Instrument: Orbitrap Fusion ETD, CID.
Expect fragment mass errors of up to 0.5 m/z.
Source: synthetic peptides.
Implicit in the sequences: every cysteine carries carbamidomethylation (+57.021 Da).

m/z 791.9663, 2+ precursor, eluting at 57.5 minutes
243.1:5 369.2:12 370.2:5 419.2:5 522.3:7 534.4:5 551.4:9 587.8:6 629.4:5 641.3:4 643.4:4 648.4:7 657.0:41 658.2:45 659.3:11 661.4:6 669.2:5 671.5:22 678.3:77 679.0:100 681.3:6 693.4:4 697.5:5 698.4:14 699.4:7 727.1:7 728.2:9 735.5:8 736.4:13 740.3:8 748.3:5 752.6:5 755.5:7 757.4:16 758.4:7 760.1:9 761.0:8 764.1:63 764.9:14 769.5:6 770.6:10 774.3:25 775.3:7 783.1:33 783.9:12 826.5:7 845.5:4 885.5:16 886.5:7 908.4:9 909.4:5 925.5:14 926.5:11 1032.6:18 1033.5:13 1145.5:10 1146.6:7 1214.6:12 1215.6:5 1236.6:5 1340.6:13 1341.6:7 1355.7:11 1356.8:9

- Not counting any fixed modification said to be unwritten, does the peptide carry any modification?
  Nope.

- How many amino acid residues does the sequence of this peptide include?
  14 amino acid residues.

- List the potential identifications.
  NLPILFQVPDVLSK (prob. 0.99)

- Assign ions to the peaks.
  b5-17 534.4 | b5 551.4 | y6-17 641.3 | y6 658.2 | y6+i 659.3 | y12(2+) 678.3 | b6-17 681.3 | b6 698.4 | b6+i 699.4 | y7-17 740.3 | y7 757.4 | y7+i 758.4 | prec-18(2+) 783.1 | b7 826.5 | y8 885.5 | y8+i 886.5 | b8-17 908.4 | b8-17+i 909.4 | b8 925.5 | y9 1032.6 | y9+i 1033.5 | y10 1145.5 | y10+i 1146.6 | b11 1236.6 | y12 1355.7 | y12+i 1356.8

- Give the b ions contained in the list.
  b5, b6, b7, b8 and b11.